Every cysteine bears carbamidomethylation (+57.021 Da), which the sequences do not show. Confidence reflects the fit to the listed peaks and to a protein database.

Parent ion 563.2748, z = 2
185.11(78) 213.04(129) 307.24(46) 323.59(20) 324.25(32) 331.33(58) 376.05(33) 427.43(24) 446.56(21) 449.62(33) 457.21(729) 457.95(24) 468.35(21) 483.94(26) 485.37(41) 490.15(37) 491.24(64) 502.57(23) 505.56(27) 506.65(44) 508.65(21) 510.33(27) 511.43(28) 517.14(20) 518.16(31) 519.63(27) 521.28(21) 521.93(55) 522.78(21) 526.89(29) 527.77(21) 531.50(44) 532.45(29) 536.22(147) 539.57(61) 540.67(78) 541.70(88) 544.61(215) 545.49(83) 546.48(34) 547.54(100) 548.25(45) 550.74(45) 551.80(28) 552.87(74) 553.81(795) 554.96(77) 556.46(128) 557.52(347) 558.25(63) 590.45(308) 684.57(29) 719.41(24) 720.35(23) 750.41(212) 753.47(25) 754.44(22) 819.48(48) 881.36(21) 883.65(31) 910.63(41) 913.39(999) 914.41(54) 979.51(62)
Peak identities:
ion	m/z
y2	307.24
y5	590.45
y6	750.41
y7	913.39
y7 2+	457.21
b2	213.04
b4	536.22
b7	819.48
b8	979.51
prec-H2O 2+	553.81
y7 isotope	914.41
Hits:
  LVYCPSVCK | 99%
PTMs: only the fixed ones
Chemical formula: C49H80N12O14S2
Theoretical neutral mass: 1124.5358 Da
Mass error: -0.7 ppm
Share of listed intensity explained: 57%
Bonds covered: 5 of 8

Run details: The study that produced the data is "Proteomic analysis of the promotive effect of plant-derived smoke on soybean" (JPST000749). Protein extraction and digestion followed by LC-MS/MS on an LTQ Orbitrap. Sample conditions: organism: Glycine max (soybean). Protein digestion was performed with trypsin. Instrument used: LTQ Orbitrap. Fragment masses are of low resolution, good to about 0.5 m/z.